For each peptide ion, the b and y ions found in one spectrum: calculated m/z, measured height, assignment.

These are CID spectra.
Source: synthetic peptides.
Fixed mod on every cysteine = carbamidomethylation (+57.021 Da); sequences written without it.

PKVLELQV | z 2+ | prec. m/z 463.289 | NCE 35
226.155 160 (b2)
246.145 191 (y2)
284.179 7 (b5^2)
325.223 110 (b3)
340.721 86 (b6^2)
359.229 264 (y3)
404.750 999 (b7^2)
414.763 12 (y7^2)
438.307 367 (b4)
488.271 155 (y4)
567.350 408 (b5)
601.356 44 (y5)
680.434 467 (b6)
700.424 199 (y6)
808.493 308 (b7)
828.519 27 (y7)

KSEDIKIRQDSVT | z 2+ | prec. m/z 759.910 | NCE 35
216.134 2 (b2)
219.134 1 (y2)
306.166 1 (y3)
345.177 20 (b3)
351.195 1 (b6^2)
353.180 1 (y6^2)
421.193 1 (y4)
460.204 138 (b4)
473.769 9 (y8^2)
485.788 8 (b8^2)
530.311 35 (y9^2)
549.251 10 (y5)
549.817 32 (b9^2)
573.288 75 (b5)
587.825 19 (y10^2)
607.330 382 (b10^2)
650.846 132 (b11^2)
652.346 49 (y11^2)
695.862 307 (y12^2)
700.381 999 (b12^2)
701.383 120 (b6)
705.353 208 (y6)
814.467 65 (b7)
818.437 167 (y7)
946.532 207 (y8)
970.568 49 (b8)
1059.616 270 (y9)
1098.627 12 (b9)
1174.643 72 (y10)
1213.654 25 (b10)
1300.686 4 (b11)
1303.685 30 (y11)
1390.717 45 (y12)
1399.754 1 (b12)

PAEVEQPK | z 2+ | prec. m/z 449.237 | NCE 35
147.113 59 (y1)
169.097 150 (b2)
244.166 161 (y2)
251.137 36 (y4^2)
298.140 189 (b3)
300.671 87 (y5^2)
365.193 98 (y6^2)
372.224 999 (y3)
397.208 175 (b4)
400.711 113 (y7^2)
501.267 350 (y4)
526.251 83 (b5)
600.335 512 (y5)
654.309 123 (b6)
729.378 600 (y6)
751.362 37 (b7)
800.415 283 (y7)

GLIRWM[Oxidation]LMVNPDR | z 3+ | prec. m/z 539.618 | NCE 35
171.113 35 (b2)
175.119 66 (y1)
194.103 19 (y3^2)
251.124 56 (y4^2)
284.197 26 (b3)
290.146 27 (y2)
300.659 101 (y5^2)
366.179 28 (y6^2)
387.199 586 (y3)
387.210 586 (b6^2)
422.721 131 (y7^2)
440.298 149 (b4)
443.752 288 (b7^2)
496.239 230 (y8^2)
501.242 663 (y4)
509.272 999 (b8^2)
558.806 342 (b9^2)
589.278 54 (y9^2)
600.310 601 (y5)
615.828 719 (b10^2)
626.377 46 (b5)
664.354 29 (b11^2)
667.329 351 (y10^2)
721.868 85 (b12^2)
723.871 511 (y11^2)
731.350 173 (y6)
773.413 43 (b6)
780.413 49 (y12^2)
844.435 31 (y7)
886.497 61 (b7)
991.470 5 (y8)
1017.537 101 (b8)
1116.606 21 (b9)
1177.549 4 (y9)

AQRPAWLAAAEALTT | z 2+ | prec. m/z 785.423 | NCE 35
221.113 2 (y2)
334.197 8 (y3)
356.204 69 (b3)
405.234 9 (y4)
412.232 2 (b7^2)
447.751 4 (b8^2)
453.257 2 (b4)
483.269 26 (b9^2)
518.788 62 (b10^2)
524.294 18 (b5)
534.277 30 (y5)
583.309 189 (b11^2)
605.314 44 (y6)
618.828 662 (b12^2)
675.370 823 (b13^2)
685.875 7 (y13^2)
710.373 61 (b6)
725.894 999 (b14^2)
747.388 30 (y8)
749.904 6 (y14^2)
823.457 84 (b7)
860.472 20 (y9)
894.494 103 (b8)
965.532 130 (b9)
1036.569 117 (b10)
1046.552 10 (y10)
1117.589 1 (y11)
1165.611 111 (b11)
1214.642 24 (y12)
1236.648 109 (b12)
1349.732 124 (b13)
1370.743 6 (y13)
1450.780 1 (b14)

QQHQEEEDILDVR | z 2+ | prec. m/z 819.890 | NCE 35
257.124 25 (b2)
274.187 776 (y2)
389.214 431 (y3)
394.183 89 (b3)
430.230 143 (y7^2)
455.188 169 (b7^2)
502.298 356 (y4)
522.242 153 (b4)
559.272 202 (y9^2)
569.244 130 (b9^2)
615.382 341 (y5)
623.302 81 (y10^2)
625.786 78 (b10^2)
651.284 119 (b5)
683.299 173 (b11^2)
691.831 999 (y11^2)
730.409 386 (y6)
732.834 350 (b12^2)
780.327 75 (b6)
859.452 29 (y7)
909.370 86 (b7)
988.495 131 (y8)
1024.397 142 (b8)
1117.537 217 (y9)
1137.481 97 (b9)
1245.596 128 (y10)
1250.565 22 (b10)
1365.592 224 (b11)
1382.655 41 (y11)
1464.660 84 (b12)

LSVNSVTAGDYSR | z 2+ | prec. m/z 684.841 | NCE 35
201.123 6 (b2)
262.151 32 (y2)
300.192 9 (b3)
385.177 4 (y7^2)
414.235 56 (b4)
425.214 100 (y3)
478.228 1 (y9^2)
501.267 32 (b5)
535.249 27 (y10^2)
540.241 85 (y4)
584.783 142 (y11^2)
597.263 475 (y5)
600.335 100 (b6)
628.299 18 (y12^2)
668.300 295 (y6)
701.383 15 (b7)
769.348 999 (y7)
772.420 60 (b8)
829.441 19 (b9)
868.416 243 (y8)
944.468 52 (b10)
955.448 197 (y9)
1069.491 216 (y10)
1107.532 15 (b11)
1168.559 41 (y11)
1194.564 10 (b12)
1255.591 10 (y12)